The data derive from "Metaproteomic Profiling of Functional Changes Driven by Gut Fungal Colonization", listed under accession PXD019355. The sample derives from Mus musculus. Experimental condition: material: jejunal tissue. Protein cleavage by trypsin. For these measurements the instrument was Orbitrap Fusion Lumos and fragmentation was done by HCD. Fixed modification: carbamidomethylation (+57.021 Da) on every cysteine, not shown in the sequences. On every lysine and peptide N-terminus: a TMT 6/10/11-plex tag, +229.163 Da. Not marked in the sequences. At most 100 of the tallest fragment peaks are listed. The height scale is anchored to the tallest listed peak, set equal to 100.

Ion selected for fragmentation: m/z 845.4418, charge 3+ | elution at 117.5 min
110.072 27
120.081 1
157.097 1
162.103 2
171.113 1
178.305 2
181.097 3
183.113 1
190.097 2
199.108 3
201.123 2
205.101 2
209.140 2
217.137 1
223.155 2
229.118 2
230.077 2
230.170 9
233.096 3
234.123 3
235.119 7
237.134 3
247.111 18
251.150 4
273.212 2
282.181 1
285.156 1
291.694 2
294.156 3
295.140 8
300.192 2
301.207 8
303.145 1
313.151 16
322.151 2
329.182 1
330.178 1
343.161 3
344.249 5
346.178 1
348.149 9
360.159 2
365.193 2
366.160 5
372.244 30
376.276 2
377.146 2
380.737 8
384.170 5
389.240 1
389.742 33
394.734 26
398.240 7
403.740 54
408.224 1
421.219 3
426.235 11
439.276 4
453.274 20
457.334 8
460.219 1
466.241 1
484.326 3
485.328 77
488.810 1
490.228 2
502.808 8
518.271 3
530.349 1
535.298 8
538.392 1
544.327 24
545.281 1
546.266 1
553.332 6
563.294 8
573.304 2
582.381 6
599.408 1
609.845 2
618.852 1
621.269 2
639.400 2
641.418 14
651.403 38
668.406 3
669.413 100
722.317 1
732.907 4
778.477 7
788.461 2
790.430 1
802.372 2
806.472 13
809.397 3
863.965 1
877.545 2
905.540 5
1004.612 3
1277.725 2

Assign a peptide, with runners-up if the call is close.
1) AALPSHVVTMLDNFPTNLHPM: confident, 99%

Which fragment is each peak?
247.11 is y2 +PM, 384.17 is y3 +H, 809.40 is y7, 301.21 is b1 +A, 372.24 is b2 +A, 485.33 is b3 +L, 582.38 is b4 +P, 669.41 is b5 +S, 806.47 is b6 +H, 403.74 is b6 2+, 905.54 is b7 +V, 453.27 is b7 2+, 1004.61 is b8 +V, 502.81 is b8 2+, 553.33 is b9 2+ +T, 618.85 is b10 2+ +M, 732.91 is b12 2+ +LD, 366.16 is y3-H2O, 651.40 is b5-H2O, 788.46 is b6-H2O, 394.73 is b6-H2O 2+, 544.33 is b9-H2O 2+, 609.85 is b10-H2O 2+, 273.21 is a1, 344.25 is a2, 457.33 is a3, 641.42 is a5, 778.48 is a6, 877.55 is a7, 171.11 is internal PT-CO, 181.10 is internal PT-H2O, 183.11 is internal VT-H2O, 199.11 is internal PT, 201.12 is internal VT, 205.10 is internal TM-CO, 209.14 is internal HV-CO, 223.16 is internal LH-CO, 229.12 is internal LD, 230.08 is internal DN, 233.10 is internal TM, 235.12 is internal HP, 237.13 is internal HV, 251.15 is internal LH, 282.18 is internal ALP, 295.14 is internal PTN-H2O, 300.19 is internal VVT, 313.15 is internal PTN, 322.15 is internal PSH, 329.18 is internal TNL, 343.16 is internal LDN, 346.18 is internal TML, 360.16 is internal MLD, 365.19 is internal NLH, 377.15 is internal DNF, 421.22 is internal PSHV, 426.24 is internal PTNL, 460.22 is internal NFPT, 466.24 is internal TNLH, 490.23 is internal LDNF, 563.29 is internal PTNLH, 110.07 is Imm-H, 120.08 is Imm-F, 230.17 is intact tag

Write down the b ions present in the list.
b1, b2, b3, b4, b5, b6, b7, b8, b9, b10 and b12.

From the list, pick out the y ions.
y2, y3 and y7.

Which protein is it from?
Citrate synthase, mitochondrial (Cs, Q9CZU6), residues 145 to 165.